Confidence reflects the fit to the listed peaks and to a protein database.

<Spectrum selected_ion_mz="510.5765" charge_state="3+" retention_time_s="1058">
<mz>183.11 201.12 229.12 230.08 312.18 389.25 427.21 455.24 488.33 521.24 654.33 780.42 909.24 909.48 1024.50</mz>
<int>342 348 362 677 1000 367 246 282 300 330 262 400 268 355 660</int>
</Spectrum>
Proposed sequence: IDNYDEEYVNKK - almost certain
PTMs: none; Formula: C67H100N16O25; Theoretical neutral mass: 1528.7046 Da; Precursor error: +2.0 ppm; Explained intensity: 61%; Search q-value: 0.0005; Neutral mass: 1528.708 Da
Marked peaks: 230.08 is int. DN, 1024.50 is y(8), 780.42 is y(6), 389.25 is y(3), 229.12 is b(2), 909.48 is y(7), 201.12 is a(2), 488.33 is y(4), 455.24 is y(7)(2+)

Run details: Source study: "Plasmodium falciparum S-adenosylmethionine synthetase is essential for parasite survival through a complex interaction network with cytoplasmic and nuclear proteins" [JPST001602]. Sample details: organism: Plasmodium falciparum; strain: NF54; extract: streptavidin pull-down of biotinylated proteins; method: nanoLC-MS/MS Orbitrap Exploris 480 DDA positive mode. Cleaved with trypsin. Fragmentation technique: HCD.